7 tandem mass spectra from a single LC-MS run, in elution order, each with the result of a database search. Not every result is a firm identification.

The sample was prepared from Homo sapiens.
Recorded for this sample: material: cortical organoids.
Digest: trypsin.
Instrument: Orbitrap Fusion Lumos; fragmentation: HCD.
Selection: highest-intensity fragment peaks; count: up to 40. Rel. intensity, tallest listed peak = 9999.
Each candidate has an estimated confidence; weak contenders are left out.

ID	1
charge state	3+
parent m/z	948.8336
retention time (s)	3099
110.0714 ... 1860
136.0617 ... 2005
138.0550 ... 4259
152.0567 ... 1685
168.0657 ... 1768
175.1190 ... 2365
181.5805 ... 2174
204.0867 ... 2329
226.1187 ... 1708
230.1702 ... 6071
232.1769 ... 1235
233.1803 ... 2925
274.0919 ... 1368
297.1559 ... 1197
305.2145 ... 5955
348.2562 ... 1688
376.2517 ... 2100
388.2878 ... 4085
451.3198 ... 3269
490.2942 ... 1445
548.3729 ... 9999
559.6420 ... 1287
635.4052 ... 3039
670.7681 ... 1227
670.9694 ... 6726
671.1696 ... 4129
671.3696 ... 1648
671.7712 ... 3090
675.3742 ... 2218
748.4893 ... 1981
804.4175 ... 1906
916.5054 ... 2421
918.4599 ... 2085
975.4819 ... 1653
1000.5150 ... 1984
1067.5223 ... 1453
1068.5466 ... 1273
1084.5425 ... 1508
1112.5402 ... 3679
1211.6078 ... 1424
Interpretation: (+304.21)-ANGQENGHVK(+304.21)S(+79.97)NGDLSPK(+304.21) [near certain, 99%]
Precursor error: +1.4 ppm | Backbone bonds with an ion: 12 of 17 | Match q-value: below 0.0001 | Taxon: Homo sapiens
Peaks accounted for: {"548.3729": "y2", "305.2145": "whole tag", "1112.5402": "b8", "451.3198": "y1", "635.4052": "y3", "675.3742": "b4", "376.2517": "b1", "918.4599": "b6", "748.4893": "y4", "804.4175": "b5", "110.0714": "immonium H", "348.2562": "a1", "975.4819": "b7", "1084.5425": "a8", "490.2942": "b2", "1211.6078": "b9"}

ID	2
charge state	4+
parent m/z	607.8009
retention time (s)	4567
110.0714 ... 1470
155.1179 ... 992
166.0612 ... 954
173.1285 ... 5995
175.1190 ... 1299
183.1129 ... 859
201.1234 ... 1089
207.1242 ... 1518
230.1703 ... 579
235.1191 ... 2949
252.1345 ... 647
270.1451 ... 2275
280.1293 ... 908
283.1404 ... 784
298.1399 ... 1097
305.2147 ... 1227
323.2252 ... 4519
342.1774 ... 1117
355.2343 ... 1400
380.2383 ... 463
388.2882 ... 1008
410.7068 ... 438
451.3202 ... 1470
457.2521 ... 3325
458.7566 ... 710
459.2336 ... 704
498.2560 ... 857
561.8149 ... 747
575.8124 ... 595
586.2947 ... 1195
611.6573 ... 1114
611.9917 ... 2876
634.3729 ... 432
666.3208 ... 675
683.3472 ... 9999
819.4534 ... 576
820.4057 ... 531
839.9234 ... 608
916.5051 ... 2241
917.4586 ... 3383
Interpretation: (+304.21)-SLSLDPGQS(+79.97)LEPHPEGPQR [long shot, 35%]; else (+304.21)-SLS(+79.97)LDPGQSLEPHPEGPQR [long shot, 25%]; else (+304.21)-S(+79.97)LSLDPGQSLEPHPEGPQR [long shot, 25%]
Too few site-determining ions to place the modification firmly.
Taxon: Homo sapiens
Peaks accounted for (best match): {"683.3472": "y6", "917.4586": "y8", "457.2521": "y4", "110.0714": "immonium H", "175.1190": "y1", "305.2147": "whole tag", "586.2947": "y5", "342.1774": "y6^2+", "283.1404": "internal PGQ", "459.2336": "y8^2+", "666.3208": "y6-17", "820.4057": "y7", "410.7068": "y7^2+"}

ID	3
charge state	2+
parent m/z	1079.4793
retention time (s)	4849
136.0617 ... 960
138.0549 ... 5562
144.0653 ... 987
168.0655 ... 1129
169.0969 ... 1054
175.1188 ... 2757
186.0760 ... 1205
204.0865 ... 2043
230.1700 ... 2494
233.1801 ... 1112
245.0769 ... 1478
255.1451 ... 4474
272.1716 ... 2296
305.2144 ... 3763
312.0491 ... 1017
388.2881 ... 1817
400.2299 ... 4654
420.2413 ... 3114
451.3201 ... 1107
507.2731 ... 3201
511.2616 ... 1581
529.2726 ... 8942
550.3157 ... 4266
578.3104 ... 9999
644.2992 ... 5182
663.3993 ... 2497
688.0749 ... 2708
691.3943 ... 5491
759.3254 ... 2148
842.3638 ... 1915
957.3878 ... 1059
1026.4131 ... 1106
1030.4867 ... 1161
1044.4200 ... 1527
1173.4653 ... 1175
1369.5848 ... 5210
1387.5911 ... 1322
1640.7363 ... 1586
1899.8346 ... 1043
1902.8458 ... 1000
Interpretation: (+304.21)-DSAIPVESDT(+79.97)DDEGAPR [near certain, 98%]
Precursor error: +0.2 ppm | Backbone bonds with an ion: 10 of 16 | Taxon: Homo sapiens
Peaks accounted for: {"578.3104": "b3", "529.2726": "y5", "691.3943": "b4", "1369.5848": "y13-98", "644.2992": "y6", "400.2299": "y4", "255.1451": "y2-17", "550.3157": "a3", "305.2144": "whole tag", "507.2731": "b2", "420.2413": "b1", "175.1188": "y1", "663.3993": "a4", "272.1716": "y2", "759.3254": "y7", "842.3638": "y8-98", "1640.7363": "y16-98", "511.2616": "y5-18", "1044.4200": "y10-98", "245.0769": "internal DE", "1173.4653": "y11-98", "1030.4867": "p-98^2+", "957.3878": "y9-98", "169.0969": "internal AP"}

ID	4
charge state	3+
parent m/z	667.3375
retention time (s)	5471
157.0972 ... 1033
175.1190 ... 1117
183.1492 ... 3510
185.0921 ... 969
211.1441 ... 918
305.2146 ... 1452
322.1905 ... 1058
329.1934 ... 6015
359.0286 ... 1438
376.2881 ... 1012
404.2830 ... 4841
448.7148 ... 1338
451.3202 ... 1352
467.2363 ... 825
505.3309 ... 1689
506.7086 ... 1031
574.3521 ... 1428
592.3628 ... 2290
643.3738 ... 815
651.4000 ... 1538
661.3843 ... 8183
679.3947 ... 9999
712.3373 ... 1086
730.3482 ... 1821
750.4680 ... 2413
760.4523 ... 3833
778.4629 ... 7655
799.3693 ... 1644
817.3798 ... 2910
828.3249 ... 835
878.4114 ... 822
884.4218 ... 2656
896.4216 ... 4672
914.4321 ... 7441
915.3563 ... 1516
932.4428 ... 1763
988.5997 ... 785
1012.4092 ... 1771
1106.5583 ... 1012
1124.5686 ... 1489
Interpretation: (+304.21)-VTSSVPLPSGSTSS(+79.97)PGR [likely, 70%]; else (+304.21)-VTSSVPLPSGSTS(+79.97)SPGR [long shot, 15%]; else (+304.21)-VTSSVPLPSGST(+79.97)SSPGR [long shot, 10%]; else (+304.21)-VTSSVPLPSGS(+79.97)TSSPGR [long shot, 5%]
Too few site-determining ions to place the modification firmly.
Taxon: Homo sapiens
Peaks accounted for (best match): {"679.3947": "b4", "661.3843": "b4-18", "778.4629": "b5", "914.4321": "y10-98", "329.1934": "y3", "404.2830": "b1", "760.4523": "b5-18", "183.1492": "internal PL-28", "817.3798": "y9-98", "750.4680": "a5", "592.3628": "b3", "730.3482": "y8-98", "1012.4092": "y10", "505.3309": "b2", "651.4000": "a4", "915.3563": "y9", "1124.5686": "y12-98", "305.2146": "whole tag", "574.3521": "b3-18", "175.1190": "y1", "157.0972": "internal PS-28", "506.7086": "y10^2+", "376.2881": "a1", "185.0921": "internal PS", "211.1441": "internal PL", "828.3249": "y8", "988.5997": "b7"}

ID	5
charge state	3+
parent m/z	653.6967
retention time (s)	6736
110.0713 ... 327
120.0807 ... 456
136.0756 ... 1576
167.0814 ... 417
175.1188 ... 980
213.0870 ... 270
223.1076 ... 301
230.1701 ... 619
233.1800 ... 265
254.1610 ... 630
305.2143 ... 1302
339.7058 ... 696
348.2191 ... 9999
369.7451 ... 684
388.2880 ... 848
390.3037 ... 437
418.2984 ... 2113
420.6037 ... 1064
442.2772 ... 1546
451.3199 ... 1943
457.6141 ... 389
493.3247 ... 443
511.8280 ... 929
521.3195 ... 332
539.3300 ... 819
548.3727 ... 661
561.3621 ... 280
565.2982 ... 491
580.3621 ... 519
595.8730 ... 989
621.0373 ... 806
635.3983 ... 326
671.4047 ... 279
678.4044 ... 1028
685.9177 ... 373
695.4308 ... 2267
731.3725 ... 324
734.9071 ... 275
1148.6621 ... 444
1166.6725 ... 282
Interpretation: (+304.21)-LPS(+79.97)SLLGPDPRPGLR [toss-up, 50%]; else (+304.21)-LPSS(+79.97)LLGPDPRPGLR [toss-up, 40%]
Too few site-determining ions to place the modification firmly.
Taxon: Homo sapiens
Peaks accounted for (best match): {"348.2191": "y6^2+", "695.4308": "y6", "418.2984": "b1", "442.2772": "y4", "305.2143": "whole tag", "678.4044": "y6-17", "175.1188": "y1", "621.0373": "p-98^3+", "339.7058": "y6-17^2+", "254.1610": "internal PR", "390.3037": "a1", "521.3195": "internal PRPGL", "1166.6725": "b9-98", "671.4047": "b4-98", "213.0870": "internal PD"}

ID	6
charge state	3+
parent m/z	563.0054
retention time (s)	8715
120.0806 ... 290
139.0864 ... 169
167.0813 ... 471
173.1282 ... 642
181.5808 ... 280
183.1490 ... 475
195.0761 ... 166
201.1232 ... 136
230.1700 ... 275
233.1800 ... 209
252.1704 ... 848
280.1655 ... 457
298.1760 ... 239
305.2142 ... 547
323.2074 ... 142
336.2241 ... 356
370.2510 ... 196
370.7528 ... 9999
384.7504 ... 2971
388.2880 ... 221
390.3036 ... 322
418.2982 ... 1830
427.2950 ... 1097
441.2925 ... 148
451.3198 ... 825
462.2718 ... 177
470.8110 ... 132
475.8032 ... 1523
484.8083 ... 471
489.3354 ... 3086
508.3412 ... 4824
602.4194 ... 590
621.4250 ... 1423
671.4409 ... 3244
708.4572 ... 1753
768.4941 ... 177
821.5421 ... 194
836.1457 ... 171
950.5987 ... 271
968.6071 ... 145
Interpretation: (+304.21)-LALS(+79.97)PLSLGK(+304.21) [near certain, 99%]
Precursor error: -2.0 ppm | Backbone bonds with an ion: 8 of 9 | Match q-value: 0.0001 | Taxon: Homo sapiens
Peaks accounted for: {"508.3412": "y2", "671.4409": "b4-98", "489.3354": "b2", "418.2982": "b1", "708.4572": "y4", "621.4250": "y3", "451.3198": "y1", "173.1282": "internal LS-28", "602.4194": "b3", "305.2142": "whole tag", "280.1655": "internal PLS-18", "390.3036": "a1", "298.1760": "internal PLS", "821.5421": "y5", "768.4941": "b5-98", "968.6071": "b7-98", "201.1232": "internal LS"}

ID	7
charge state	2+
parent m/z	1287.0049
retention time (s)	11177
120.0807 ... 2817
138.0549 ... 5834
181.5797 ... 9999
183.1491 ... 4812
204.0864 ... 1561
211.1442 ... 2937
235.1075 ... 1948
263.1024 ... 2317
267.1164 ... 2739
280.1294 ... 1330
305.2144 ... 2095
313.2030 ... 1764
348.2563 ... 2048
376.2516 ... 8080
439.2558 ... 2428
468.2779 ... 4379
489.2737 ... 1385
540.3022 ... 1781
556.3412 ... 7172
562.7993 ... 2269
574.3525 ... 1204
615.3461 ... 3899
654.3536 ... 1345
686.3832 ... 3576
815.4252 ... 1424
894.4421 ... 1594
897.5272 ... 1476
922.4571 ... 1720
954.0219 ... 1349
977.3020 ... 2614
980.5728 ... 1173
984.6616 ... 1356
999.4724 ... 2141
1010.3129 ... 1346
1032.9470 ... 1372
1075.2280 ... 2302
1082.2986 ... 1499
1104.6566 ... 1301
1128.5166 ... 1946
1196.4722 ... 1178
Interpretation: (+304.21)-YFAES(+79.97)DEEEDDVDFAM(+15.99)FN [very likely, 90%]
Precursor error: +4.5 ppm | Backbone bonds with an ion: 5 of 17 | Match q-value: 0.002 | Taxon: Homo sapiens
Peaks accounted for: {"468.2779": "b1", "615.3461": "b2", "686.3832": "b3", "120.0807": "immonium F", "263.1024": "y2-17", "999.4724": "b6-98", "305.2144": "whole tag", "1128.5166": "b7-98", "815.4252": "b4", "280.1294": "y2"}